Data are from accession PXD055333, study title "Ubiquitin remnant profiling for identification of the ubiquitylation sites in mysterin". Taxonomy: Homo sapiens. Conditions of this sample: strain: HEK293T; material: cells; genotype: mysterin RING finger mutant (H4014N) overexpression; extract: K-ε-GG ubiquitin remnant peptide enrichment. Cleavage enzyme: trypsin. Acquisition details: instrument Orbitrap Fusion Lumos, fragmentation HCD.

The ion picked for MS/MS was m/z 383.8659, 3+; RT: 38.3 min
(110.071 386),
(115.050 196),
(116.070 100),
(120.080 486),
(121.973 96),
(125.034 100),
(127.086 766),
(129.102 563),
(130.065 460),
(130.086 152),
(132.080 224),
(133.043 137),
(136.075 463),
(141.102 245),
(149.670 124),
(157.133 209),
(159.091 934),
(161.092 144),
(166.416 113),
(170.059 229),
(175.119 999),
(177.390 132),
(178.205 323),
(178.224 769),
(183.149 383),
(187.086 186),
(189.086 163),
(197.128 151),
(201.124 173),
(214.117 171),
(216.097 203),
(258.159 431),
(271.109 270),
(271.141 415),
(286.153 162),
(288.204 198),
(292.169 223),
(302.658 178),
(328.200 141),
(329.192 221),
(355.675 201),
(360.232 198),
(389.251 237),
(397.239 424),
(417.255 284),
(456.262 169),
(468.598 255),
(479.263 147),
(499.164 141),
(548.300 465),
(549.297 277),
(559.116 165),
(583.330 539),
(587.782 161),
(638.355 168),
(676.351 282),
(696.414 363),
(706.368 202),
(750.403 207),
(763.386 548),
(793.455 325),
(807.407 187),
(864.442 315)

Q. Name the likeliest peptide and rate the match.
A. VWTSQMK(gg)R (0.99)

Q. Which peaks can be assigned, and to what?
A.
  159.091 immonium W
  175.119 y1
  258.159 a2
  286.153 b2
  417.255 y2
  548.300 y3
  676.351 y4
  763.386 y5
  864.442 y6